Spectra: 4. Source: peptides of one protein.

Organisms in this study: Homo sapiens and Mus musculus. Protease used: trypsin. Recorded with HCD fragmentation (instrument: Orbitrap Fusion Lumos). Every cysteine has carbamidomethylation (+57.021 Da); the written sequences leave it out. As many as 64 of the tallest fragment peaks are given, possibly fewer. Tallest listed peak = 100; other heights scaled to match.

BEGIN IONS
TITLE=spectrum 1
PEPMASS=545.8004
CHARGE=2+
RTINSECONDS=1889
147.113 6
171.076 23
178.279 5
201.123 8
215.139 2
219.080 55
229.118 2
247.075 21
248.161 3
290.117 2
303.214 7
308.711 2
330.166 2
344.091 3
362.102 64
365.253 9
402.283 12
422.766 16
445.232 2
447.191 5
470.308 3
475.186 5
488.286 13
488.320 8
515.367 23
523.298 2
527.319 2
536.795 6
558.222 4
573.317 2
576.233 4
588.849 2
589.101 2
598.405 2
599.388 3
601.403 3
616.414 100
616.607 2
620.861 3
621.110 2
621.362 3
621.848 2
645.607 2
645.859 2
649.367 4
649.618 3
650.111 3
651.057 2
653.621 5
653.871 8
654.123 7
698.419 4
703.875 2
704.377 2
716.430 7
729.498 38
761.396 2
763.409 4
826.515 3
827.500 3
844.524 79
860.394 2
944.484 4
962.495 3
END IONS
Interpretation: DMDITLVRK
Match probability: 99%
Fragment annotation:
ion	m/z
y(1)	147.113
internal-DI-CO	201.123
internal-IT	215.139
a(2)	219.080
internal-DI	229.118
b(2)	247.075
y(2)	303.214
y(5)²⁺	308.711
internal-DIT	330.166
b(3)-H2O	344.091
b(3)	362.102
y(6)²⁺	365.253
y(3)	402.283
y(7)²⁺	422.766
a(4)	447.191
internal-TLVR	470.308
b(4)	475.186
y(8)²⁺	488.286
y(4)	515.367
p-H2O²⁺	536.795
b(5)-H2O	558.222
b(5)	576.233
y(5)-H2O	598.405
y(5)-NH3	599.388
y(5)	616.414
y(6)	729.498
y(7)-H2O	826.515
y(7)-NH3	827.500
y(7)	844.524
b(8)	944.484

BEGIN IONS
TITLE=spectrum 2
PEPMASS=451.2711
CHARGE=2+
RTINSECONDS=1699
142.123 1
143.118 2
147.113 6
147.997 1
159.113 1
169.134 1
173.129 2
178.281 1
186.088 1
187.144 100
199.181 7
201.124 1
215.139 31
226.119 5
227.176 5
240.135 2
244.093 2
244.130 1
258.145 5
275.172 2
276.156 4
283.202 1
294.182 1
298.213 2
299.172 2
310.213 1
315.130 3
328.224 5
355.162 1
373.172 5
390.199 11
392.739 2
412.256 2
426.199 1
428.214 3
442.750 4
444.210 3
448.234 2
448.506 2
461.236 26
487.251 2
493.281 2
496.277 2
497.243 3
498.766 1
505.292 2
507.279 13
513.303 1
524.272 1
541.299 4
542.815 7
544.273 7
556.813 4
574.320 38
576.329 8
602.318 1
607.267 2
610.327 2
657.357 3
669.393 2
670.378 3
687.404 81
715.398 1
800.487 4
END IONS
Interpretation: TLLLANEK
Match probability: 99%
Fragment annotation:
ion	m/z
y(1)	147.113
internal-AN	186.088
a(2)	187.144
internal-LL-CO	199.181
b(2)	215.139
internal-LL	227.176
internal-NE	244.093
y(2)-H2O	258.145
y(2)	276.156
internal-LLA	298.213
internal-LAN	299.172
b(3)-H2O	310.213
internal-ANE	315.130
b(3)	328.224
y(3)-NH3	373.172
y(3)	390.199
internal-LLAN	412.256
internal-LANE	428.214
y(4)-NH3	444.210
y(4)	461.236
y(5)	574.320
y(6)-H2O	669.393
y(6)-NH3	670.378
y(6)	687.404
y(7)	800.487

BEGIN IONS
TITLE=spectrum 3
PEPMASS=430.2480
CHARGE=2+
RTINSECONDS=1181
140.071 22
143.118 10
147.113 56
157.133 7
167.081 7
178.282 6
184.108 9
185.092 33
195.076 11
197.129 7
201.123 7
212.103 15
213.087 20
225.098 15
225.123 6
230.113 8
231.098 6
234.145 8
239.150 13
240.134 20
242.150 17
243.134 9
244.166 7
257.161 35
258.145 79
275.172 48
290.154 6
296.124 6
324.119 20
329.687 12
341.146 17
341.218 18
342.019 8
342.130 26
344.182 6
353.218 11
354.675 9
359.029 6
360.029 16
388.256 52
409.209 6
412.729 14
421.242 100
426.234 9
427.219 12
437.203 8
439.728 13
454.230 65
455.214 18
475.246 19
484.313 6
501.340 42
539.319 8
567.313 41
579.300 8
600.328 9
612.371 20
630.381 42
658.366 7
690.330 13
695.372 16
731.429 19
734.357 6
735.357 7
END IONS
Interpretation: QTELIQK
Match probability: 99%
Fragment annotation:
ion	m/z
y(1)	147.113
b(2)-H2O	212.103
b(2)-NH3	213.087
internal-EL-H2O	225.123
b(2)	230.113
internal-TE	231.098
internal-IQ	242.150
internal-EL	243.134
y(2)-H2O	257.161
y(2)-NH3	258.145
y(2)	275.172
b(3)-H2O	341.146
b(3)-NH3	342.130
internal-TEL	344.182
y(3)	388.256
p-H2O²⁺	421.242
b(4)-H2O	454.230
b(4)-NH3	455.214
y(4)-NH3	484.313
y(4)	501.340
b(5)-H2O	567.313
y(5)-H2O	612.371
y(5)	630.381
b(6)-H2O	695.372
y(6)	731.429

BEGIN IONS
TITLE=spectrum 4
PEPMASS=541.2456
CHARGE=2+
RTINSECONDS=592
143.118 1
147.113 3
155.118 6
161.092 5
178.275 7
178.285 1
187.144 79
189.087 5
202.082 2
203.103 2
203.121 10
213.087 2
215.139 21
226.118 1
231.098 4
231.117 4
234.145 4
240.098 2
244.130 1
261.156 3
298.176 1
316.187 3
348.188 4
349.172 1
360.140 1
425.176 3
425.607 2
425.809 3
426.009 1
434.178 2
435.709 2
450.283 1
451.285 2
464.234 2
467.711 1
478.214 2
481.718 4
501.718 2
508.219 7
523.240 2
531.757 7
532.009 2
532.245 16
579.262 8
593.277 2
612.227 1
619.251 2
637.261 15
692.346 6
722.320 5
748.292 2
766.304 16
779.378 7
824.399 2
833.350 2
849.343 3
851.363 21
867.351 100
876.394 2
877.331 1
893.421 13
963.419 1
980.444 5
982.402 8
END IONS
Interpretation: TLTEECSNK
Match probability: 99%
Fragment annotation:
ion	m/z
y(1)	147.113
a(2)	187.144
internal-SN	202.082
internal-TE-CO	203.103
internal-TE-H2O	213.087
b(2)	215.139
internal-TE	231.098
y(2)-NH3	244.130
y(2)	261.156
b(3)-H2O	298.176
b(3)	316.187
y(3)	348.188
internal-TEE	360.140
y(7)-H2O²⁺	425.176
y(7)²⁺	434.178
y(8)-H2O²⁺	481.718
y(4)	508.219
p-H2O²⁺	532.245
y(5)-H2O	619.251
y(5)	637.261
y(6)-H2O	748.292
y(6)	766.304
y(7)-H2O	849.343
y(7)	867.351
y(8)	980.444
Probably co-isolated: VMEEESTEK, 2+, precursor 541.24. Ions: b(2) 231.117, y(4) 464.234, y(5) 593.277, y(6) 722.320, y(7) 851.363, y(8) 982.402

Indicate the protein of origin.
Centlein (CNTLN, Q9NXG0, Homo sapiens).

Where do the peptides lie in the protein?
QTELIQK (314-320), DMDITLVRK (321-329), TLTEECSNK (1180-1188), TLLLANEK (1269-1276).

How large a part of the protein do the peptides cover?
In residues: 33 of 1405, or 2%.